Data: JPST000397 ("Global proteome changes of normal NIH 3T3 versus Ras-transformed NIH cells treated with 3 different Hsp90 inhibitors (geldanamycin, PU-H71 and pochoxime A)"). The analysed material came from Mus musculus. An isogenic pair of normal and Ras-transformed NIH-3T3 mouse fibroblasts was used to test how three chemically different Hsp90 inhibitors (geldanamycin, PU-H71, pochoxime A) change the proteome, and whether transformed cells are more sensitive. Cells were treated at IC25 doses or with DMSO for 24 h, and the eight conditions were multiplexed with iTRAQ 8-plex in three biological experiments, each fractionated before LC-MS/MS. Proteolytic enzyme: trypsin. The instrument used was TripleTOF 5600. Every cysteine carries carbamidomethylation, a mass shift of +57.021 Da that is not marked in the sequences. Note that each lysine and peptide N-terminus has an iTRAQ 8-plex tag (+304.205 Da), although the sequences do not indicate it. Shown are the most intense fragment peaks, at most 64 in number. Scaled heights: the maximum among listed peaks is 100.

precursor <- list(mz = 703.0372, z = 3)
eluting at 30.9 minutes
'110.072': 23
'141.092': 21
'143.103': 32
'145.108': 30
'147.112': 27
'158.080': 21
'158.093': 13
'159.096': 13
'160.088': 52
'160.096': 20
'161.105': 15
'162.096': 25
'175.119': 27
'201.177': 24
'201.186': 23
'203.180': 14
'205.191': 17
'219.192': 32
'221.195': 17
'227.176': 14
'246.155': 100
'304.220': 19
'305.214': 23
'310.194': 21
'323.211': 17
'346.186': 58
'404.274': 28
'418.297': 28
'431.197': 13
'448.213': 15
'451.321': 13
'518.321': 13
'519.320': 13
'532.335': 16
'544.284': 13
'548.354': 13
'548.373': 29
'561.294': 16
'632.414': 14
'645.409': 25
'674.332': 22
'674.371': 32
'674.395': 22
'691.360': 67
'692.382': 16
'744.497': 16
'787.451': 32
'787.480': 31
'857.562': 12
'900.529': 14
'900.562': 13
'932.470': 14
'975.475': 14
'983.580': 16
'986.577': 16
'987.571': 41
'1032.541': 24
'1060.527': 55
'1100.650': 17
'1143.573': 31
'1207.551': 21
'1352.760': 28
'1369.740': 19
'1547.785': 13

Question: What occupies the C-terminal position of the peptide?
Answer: Arginine (R).

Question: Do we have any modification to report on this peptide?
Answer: Yes; oxidation on M8.

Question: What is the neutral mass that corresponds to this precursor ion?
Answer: By the relation M = (m/z − 1.00728) × 3, M is 2106.090 Da.

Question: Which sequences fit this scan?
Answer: RDDPSGQM(+15.99)LLLLSDAR
P(correct): 99%

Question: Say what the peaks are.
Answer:
* 246.155 = y2
* 691.360 = b3
* 346.186 = b3 2+
* 1060.527 = b7
* 1143.573 = b8-CH4SO
* 787.480 = y7
* 175.119 = y1
* 1032.541 = a7
* 305.214 = tag ion
* 674.395 = y6
* 674.332 = b3-NH3
* 1207.551 = b8
* 1369.740 = b10-CH4SO
* 561.294 = y5
* 983.580 = y9-CH4SO
* 448.213 = y4
* 932.470 = b6
* 900.562 = y8
* 158.093 = y1-NH3
* 431.197 = y4-NH3
* 548.354 = a2

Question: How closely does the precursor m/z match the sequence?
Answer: Error in ppm: -7.0 (calculated m/z 703.0421).

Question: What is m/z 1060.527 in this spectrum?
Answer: m/z 1060.527 is identified as b7, representing the first 7 residues (RDDPSGQ), charge 1+.